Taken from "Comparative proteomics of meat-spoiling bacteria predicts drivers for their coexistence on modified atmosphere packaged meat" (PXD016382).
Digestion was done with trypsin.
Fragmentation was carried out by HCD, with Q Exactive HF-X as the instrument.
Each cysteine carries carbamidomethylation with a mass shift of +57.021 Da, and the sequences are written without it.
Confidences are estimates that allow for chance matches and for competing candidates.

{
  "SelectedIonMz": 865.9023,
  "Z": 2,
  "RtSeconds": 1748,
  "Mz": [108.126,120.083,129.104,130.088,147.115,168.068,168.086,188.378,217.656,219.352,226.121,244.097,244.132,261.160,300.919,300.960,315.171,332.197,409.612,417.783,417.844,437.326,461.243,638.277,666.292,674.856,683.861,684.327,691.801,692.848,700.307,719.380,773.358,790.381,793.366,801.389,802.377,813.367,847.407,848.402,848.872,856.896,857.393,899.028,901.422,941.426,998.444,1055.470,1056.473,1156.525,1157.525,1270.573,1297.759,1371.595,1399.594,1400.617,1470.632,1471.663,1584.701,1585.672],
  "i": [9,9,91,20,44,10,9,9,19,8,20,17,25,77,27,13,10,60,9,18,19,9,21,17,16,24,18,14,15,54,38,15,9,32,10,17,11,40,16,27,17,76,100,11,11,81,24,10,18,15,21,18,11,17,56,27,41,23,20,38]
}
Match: GSSDRYFQGGTNEANK
P(correct): 99%
Modified residues: none
Monoisotopic mass: 1729.7656 Da
Matched intensity: 67%
Assigned peaks: 147.115 -> y1 | 261.160 -> y2 | 332.197 -> y3 | 461.243 -> y4 | 790.381 -> y8 | 692.848 -> y12^2 | 666.292 -> b6 | 813.367 -> b7 | 941.426 -> b8 | 998.444 -> b9 | 1055.470 -> b10 | 1156.525 -> b11 | 1270.573 -> b12 | 1399.594 -> b13 | 700.307 -> b13^2 | 1470.632 -> b14 | 1584.701 -> b15 | 129.104 -> y1-H2O | 130.088 -> y1-NH3 | 244.132 -> y2-NH3 | 315.171 -> y3-NH3 | 773.358 -> y8-NH3 | 901.422 -> y9-NH3 | 684.327 -> y12-NH3^2 | 691.801 -> b13-NH3^2 | 856.896 -> precursor-H2O^2 | 857.393 -> precursor-NH3^2 | 244.097 -> internal-NE | 120.083 -> F immonium